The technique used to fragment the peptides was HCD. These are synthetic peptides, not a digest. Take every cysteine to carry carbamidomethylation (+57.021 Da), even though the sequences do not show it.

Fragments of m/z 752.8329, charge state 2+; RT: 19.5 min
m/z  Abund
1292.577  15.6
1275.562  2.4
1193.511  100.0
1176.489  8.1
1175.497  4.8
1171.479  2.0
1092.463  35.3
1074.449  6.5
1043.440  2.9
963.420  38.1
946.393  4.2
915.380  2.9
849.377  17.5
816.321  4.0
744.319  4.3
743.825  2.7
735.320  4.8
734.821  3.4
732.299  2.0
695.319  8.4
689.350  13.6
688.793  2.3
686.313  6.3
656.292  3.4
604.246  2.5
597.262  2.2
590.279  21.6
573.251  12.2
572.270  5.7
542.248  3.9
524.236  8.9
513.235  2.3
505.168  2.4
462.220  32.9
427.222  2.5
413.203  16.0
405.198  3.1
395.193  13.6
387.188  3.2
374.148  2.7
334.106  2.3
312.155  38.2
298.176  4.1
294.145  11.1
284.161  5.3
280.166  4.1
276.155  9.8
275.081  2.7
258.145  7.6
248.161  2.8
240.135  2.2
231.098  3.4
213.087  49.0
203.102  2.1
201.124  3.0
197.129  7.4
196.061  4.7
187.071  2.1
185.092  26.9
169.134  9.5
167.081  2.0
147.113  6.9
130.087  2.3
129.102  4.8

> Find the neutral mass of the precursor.
Result 1503.651 Da; calc: (m/z − 1.00728) × 2.

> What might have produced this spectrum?
DPVTENCVQGEEK (confidence 99%)

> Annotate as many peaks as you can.
y10+ 1193.511; b2+ 213.087; b3+ 312.155; y8+ 963.420; y9+ 1092.463; y4+ 462.220; a2+ 185.092; y5+ 590.279; y7+ 849.377; b4+ 413.203; y11+ 1292.577; y6+ 689.350; b4-H2O+ 395.193; y5-NH3+ 573.251; b3-H2O+ 294.145; y2+ 276.155; int(PV-CO) 169.134; b5-H2O+ 524.236; y12++ 695.319; y10-NH3+ 1176.489; y2-H2O+ 258.145; int(PV) 197.129; y1+ 147.113; y9-H2O+ 1074.449; y12-H2O++ 686.313; y5-H2O+ 572.270; a3+ 284.161; y1-H2O+ 129.102; y10-H2O+ 1175.497; precursor-NH3++ 744.319; y8-NH3+ 946.393; int(PVT) 298.176; int(PVT-H2O) 280.166; b7+ 816.321; b5+ 542.248; int(TE) 231.098; b6+ 656.292; y3-H2O+ 387.188; y3+ 405.198; int(VT) 201.124; b8+ 915.380; b9+ 1043.440; precursor-H2O++ 743.825; int(NCV) 374.148; int(NC) 275.081; int(PVTE) 427.222; int(TENC) 505.168; y11-NH3+ 1275.562; y1-NH3+ 130.087; y10++ 597.262; int(GE) 187.071; int(TE-CO) 203.102

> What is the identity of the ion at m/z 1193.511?
The ion y10+ gives the peak at m/z 1193.511; it corresponds to the last 10 residues (TENCVQGEEK), charge 1+.

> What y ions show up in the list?
y1, y2, y3, y4, y5, y6, y7, y8, y9, y10, y11 and y12.